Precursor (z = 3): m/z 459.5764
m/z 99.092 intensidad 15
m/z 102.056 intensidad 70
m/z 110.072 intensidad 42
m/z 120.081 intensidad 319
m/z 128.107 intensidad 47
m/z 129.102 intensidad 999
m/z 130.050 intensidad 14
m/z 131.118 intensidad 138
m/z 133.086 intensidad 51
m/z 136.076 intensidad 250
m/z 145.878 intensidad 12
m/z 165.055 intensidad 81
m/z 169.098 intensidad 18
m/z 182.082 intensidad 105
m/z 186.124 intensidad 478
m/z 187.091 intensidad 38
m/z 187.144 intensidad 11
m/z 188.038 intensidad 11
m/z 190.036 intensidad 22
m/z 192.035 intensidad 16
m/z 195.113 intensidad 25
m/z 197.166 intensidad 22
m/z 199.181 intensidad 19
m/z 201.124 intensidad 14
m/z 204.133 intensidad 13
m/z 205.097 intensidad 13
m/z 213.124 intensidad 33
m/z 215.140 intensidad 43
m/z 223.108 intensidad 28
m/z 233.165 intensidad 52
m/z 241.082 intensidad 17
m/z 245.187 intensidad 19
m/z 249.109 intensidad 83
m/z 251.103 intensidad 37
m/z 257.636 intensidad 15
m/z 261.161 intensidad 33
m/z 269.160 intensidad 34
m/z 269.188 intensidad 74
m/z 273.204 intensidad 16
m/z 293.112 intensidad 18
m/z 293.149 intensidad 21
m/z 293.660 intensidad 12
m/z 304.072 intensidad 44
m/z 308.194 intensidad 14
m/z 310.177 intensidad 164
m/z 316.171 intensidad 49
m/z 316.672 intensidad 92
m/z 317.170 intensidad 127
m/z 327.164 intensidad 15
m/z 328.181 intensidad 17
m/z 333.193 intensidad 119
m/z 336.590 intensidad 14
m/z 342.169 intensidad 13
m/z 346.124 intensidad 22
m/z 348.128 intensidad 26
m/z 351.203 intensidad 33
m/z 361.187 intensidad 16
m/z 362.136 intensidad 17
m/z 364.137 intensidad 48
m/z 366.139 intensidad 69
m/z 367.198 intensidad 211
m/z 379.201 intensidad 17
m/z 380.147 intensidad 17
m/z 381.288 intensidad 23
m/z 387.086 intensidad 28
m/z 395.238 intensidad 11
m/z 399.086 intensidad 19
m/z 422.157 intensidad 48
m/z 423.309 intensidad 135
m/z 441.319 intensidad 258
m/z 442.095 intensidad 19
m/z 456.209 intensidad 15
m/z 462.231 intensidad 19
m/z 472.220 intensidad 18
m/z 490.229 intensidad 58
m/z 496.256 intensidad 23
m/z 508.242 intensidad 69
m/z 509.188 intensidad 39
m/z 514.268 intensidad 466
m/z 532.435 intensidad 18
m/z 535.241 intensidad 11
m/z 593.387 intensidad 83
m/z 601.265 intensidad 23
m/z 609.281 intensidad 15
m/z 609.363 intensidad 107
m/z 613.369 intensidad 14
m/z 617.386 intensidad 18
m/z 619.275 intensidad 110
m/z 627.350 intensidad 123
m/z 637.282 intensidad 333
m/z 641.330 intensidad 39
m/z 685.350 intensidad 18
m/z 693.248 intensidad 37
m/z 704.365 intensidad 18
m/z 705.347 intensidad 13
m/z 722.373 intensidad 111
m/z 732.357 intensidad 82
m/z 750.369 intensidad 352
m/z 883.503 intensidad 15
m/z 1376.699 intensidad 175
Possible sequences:
#1 KSYEEIIFGKY (prob. 0.99)
Explained intensity: 43%; Bond coverage: 8 of 10; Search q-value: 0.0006; Source protein: Transcription factor HIVEP2 (HIVEP2, P31629); Protein positions: 419-429; Measured neutral mass: 1375.707 Da; Stretches of unproven order: K1-Y3
Peak annotations: y1 +Y = 182.082, y2 +K = 310.177, y3 +G = 367.198, y4 +F = 514.268, y4++ = 257.636, y5 +I = 627.350, b3 +KSY = 379.201, b4 +E = 508.242, b5 +E = 637.282, b6 +I = 750.369, y2-NH3 = 293.149, y4-H2O = 496.256, b3-H2O = 361.187, b4-H2O = 490.229, b5-H2O = 619.275, b6-H2O = 732.357, a3 = 351.203, a6 = 722.373, FGK internal = 333.193, SYE-H2O internal = 362.136, SYE internal = 380.147, YEE internal = 422.157, SYEE internal = 509.188, YEEI internal = 535.241, immonium E = 102.056, immonium F = 120.081, immonium Y = 136.076

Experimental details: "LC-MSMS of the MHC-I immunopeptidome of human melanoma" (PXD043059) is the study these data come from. The sample originates from Homo sapiens. No protease was used to prepare these peptides. Which instrument? orbitrap.